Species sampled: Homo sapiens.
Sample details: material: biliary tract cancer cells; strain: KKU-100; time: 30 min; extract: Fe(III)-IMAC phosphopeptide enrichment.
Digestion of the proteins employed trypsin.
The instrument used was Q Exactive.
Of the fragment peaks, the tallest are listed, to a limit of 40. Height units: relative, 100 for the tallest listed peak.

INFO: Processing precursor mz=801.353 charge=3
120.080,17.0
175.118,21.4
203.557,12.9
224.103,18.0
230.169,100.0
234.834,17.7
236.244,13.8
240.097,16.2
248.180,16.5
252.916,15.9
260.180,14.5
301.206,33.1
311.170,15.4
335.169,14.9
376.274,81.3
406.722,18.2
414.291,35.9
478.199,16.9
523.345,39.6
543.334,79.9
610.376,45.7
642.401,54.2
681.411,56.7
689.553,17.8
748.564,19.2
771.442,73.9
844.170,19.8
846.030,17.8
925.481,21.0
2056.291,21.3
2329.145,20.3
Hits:
#1 [+229.1629]-ALEVEES[+79.9663]NS[+79.9663]EDEASFK[+229.1629] (firm)
Mods: a TMT 6/10/11-plex tag on the N-terminus, phosphorylation on S7, phosphorylation on S9 and a TMT 6/10/11-plex tag on K16
Chemical formula: C90[13C]8H156N20[15N]2O43P2
Calculated mass: 2401.0381 Da
Explained intensity: 66%
Species: Homo sapiens
Neutral mass: 2401.037 Da
Marked peaks:
120.080,17.0 <imm F>
175.118,21.4 <unknown>
203.557,12.9 <unknown>
224.103,18.0 <unknown>
230.169,100.0 <cleaved tag>
234.834,17.7 <unknown>
236.244,13.8 <unknown>
240.097,16.2 <unknown>
248.180,16.5 <unknown>
252.916,15.9 <unknown>
260.180,14.5 <unknown>
301.206,33.1 <b1>
311.170,15.4 <unknown>
335.169,14.9 <unknown>
376.274,81.3 <y1>
406.722,18.2 <unknown>
414.291,35.9 <b2>
478.199,16.9 <unknown>
523.345,39.6 <y2>
543.334,79.9 <b3>
610.376,45.7 <y3>
642.401,54.2 <b4>
681.411,56.7 <y4>
689.553,17.8 <unknown>
748.564,19.2 <unknown>
771.442,73.9 <b5>
844.170,19.8 <unknown>
846.030,17.8 <unknown>
925.481,21.0 <y6>
2056.291,21.3 <unknown>
2329.145,20.3 <unknown>